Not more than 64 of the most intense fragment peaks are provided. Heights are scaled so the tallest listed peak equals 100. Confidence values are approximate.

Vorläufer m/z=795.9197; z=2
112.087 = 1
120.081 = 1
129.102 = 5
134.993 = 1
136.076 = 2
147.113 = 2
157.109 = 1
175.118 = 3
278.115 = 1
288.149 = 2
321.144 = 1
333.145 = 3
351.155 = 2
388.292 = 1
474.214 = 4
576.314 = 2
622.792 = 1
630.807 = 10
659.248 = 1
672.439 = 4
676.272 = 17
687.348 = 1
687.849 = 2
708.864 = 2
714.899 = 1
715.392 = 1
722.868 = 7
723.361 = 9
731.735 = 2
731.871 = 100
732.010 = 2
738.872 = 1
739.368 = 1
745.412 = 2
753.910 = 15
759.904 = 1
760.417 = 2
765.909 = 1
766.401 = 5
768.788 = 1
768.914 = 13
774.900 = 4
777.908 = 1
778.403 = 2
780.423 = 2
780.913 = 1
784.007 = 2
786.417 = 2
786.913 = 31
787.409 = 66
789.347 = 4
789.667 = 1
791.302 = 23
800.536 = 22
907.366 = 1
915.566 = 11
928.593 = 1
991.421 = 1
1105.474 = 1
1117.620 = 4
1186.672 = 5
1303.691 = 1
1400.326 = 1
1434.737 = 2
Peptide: RMGESDDSILRLAK
Confidence in the match: 99%
PTMs: none | Matched intensity: 50%
Annotation:
m/z 112.09: immonium R-NH3
m/z 129.10: y1-H2O
m/z 147.11: y1
m/z 288.15: b2
m/z 474.21: b4
m/z 630.81: b11^2
m/z 659.25: b6-NH3
m/z 676.27: b6
m/z 687.35: b12^2
m/z 687.85: b12^2+i
m/z 708.86: y13-H2O^2
m/z 722.87: b13^2
m/z 786.91: prec-H2O^2
m/z 787.41: prec-NH3^2
m/z 791.30: b7
m/z 800.54: y7
m/z 915.57: y8
m/z 991.42: b9
m/z 1117.62: y10
m/z 1303.69: y12
m/z 1434.74: y13

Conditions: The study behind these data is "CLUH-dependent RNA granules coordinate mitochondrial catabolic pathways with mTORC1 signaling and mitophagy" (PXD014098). Source organism: Mus musculus. Conditions of this sample: material: primary hepatocytes; genotype: liver-specific Cluh knockout. enzyme=trypsin. Fragmentation was carried out by HCD, with Q Exactive as the instrument.